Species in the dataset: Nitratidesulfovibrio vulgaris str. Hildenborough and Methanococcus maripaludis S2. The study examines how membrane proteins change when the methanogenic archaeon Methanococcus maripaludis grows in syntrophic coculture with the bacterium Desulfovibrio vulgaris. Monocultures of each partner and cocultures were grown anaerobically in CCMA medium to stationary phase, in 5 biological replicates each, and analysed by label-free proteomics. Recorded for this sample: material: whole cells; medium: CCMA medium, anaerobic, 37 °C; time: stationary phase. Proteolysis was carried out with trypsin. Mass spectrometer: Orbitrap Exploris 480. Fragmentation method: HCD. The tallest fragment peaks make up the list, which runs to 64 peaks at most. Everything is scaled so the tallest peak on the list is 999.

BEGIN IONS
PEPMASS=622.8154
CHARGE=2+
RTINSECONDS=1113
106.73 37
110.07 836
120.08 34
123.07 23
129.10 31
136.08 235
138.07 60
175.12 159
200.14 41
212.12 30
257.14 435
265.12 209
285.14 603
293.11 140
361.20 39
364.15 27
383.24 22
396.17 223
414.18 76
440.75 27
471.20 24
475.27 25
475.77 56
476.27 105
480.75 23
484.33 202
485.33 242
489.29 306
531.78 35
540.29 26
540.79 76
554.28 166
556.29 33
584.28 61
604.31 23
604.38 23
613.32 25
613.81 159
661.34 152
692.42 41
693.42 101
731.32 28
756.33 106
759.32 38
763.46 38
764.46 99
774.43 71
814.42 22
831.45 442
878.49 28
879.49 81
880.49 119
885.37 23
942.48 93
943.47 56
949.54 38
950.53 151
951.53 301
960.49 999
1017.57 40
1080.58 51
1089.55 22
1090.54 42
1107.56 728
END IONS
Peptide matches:
  HFEGLGDKWR - 99%
Modified residues: none | Monoisotopic mass: 1243.6098 Da | Intensity explained: 67% | Bond coverage: 8 of 9 | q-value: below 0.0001 | From protein: Uncharacterized protein (DVU_0501, Q72ER8) | Measured neutral mass: 1243.616 Da | Order taken from the database: G6-D7
Labelled peaks:
ion	m/z
imm(H)	110.07
imm(F)	120.08
y1	175.12
a2	257.14
b2	285.14
y2	361.20
b3-H2O	396.17
b3	414.18
b4	471.20
y8++	480.75
y3	489.29
y9++	554.28
a5	556.29
b5	584.28
parent-H2O++	613.81
y5	661.34
b7	756.33
y6	774.43
y7-NH3	814.42
y7	831.45
y8-H2O	942.48
y8-NH3	943.47
y8	960.49
y9-H2O	1089.55
y9-NH3	1090.54
y9	1107.56